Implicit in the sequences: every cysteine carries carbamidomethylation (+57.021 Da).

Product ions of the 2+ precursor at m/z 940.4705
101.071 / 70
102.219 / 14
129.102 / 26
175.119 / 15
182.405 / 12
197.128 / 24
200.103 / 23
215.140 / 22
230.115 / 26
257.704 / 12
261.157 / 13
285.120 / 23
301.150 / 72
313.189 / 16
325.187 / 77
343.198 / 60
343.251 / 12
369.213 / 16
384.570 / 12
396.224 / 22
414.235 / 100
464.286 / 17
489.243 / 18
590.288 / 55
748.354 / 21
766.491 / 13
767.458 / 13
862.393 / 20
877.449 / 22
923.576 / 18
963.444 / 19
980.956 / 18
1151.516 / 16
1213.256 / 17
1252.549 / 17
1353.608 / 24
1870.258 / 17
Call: LTQALTTTSTNSATNNNK
Confidence: very high, 99%
Elemental formula: C75H130N24O32; Mass error: -1.0 ppm; Explained intensity: 73%; Bonds covered: 11 of 17
Ions assigned: 261.157: y2 +NK | 489.243: y4 +NN | 590.288: y5 +T | 748.354: y7 +SA | 862.393: y8 +N | 963.444: y9 +T | 1151.516: y11 +TS | 1353.608: y13 +TT | 215.140: b2 +LT | 343.198: b3 +Q | 414.235: b4 +A | 129.102: y1-H2O | 197.128: b2-H2O | 325.187: b3-H2O | 396.224: b4-H2O | 200.103: internal QA | 230.115: internal TQ | 301.150: internal TQA | 313.189: internal QAL | 101.071: imm Q

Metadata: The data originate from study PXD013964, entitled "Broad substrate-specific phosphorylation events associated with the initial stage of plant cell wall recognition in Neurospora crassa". Taxon: Neurospora crassa. Recorded for this sample: strain: FGSC 2489; genotype: wild type; medium: Vogel's salts, pre-grown on 2% sucrose; treatment: cellobiose; dose: 0.5%; time: 2 minute. Proteolytic enzyme: trypsin. What were the spectra measured on? Q Exactive.